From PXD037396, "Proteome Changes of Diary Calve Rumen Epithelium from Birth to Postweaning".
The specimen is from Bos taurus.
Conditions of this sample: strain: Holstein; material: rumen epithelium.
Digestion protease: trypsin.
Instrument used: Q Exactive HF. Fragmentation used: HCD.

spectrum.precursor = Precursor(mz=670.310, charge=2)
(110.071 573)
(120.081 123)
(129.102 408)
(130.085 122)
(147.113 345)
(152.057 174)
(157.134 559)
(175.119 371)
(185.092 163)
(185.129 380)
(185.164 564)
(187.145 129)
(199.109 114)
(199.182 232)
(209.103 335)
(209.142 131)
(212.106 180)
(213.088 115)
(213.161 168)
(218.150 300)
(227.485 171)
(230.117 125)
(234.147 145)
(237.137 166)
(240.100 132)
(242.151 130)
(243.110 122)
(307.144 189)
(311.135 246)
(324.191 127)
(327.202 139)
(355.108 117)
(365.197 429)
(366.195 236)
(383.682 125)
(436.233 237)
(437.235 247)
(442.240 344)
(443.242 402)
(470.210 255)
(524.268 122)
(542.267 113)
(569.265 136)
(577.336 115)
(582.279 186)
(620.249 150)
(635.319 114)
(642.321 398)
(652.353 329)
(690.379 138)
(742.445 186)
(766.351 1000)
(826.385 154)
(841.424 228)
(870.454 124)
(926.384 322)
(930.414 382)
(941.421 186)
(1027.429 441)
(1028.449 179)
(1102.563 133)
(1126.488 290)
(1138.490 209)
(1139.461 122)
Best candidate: ALQTC(cam)PSC(cam)FQK [confident, 99%]
Modifications: carbamidomethylation on C5 and carbamidomethylation on C8
Explained intensity: 27%
From protein: Tetratricopeptide repeat protein 1 (TTC1, Q3ZBR5)
Residues: 142-152
Taxon: Bos taurus
Order taken from the database: A1-L2, P6-S7, C8-Q10
Assigned peaks:
(110.071 573) ?
(120.081 123) immonium F
(129.102 408) y1-H2O+
(130.085 122) y1-NH3+
(147.113 345) y1+
(152.057 174) ?
(157.134 559) a2+
(175.119 371) ?
(185.092 163) ?
(185.129 380) b2+
(185.164 564) ?
(187.145 129) ?
(199.109 114) ?
(199.182 232) ?
(209.103 335) ?
(209.142 131) ?
(212.106 180) ?
(213.088 115) ?
(213.161 168) ?
(218.150 300) ?
(227.485 171) ?
(230.117 125) ?
(234.147 145) ?
(237.137 166) ?
(240.100 132) ?
(242.151 130) ?
(243.110 122) ?
(307.144 189) ?
(311.135 246) ?
(324.191 127) ?
(327.202 139) ?
(355.108 117) ?
(365.197 429) ?
(366.195 236) ?
(383.682 125) y6++
(436.233 237) ?
(437.235 247) ?
(442.240 344) ?
(443.242 402) ?
(470.210 255) ?
(524.268 122) ?
(542.267 113) ?
(569.265 136) ?
(577.336 115) ?
(582.279 186) y4+
(620.249 150) internal PSC(cam)FQ
(635.319 114) ?
(642.321 398) ?
(652.353 329) ?
(690.379 138) ?
(742.445 186) ?
(766.351 1000) y6+
(826.385 154) ?
(841.424 228) ?
(870.454 124) ?
(926.384 322) y7+
(930.414 382) ?
(941.421 186) ?
(1027.429 441) y8+
(1028.449 179) ?
(1102.563 133) ?
(1126.488 290) ?
(1138.490 209) ?
(1139.461 122) ?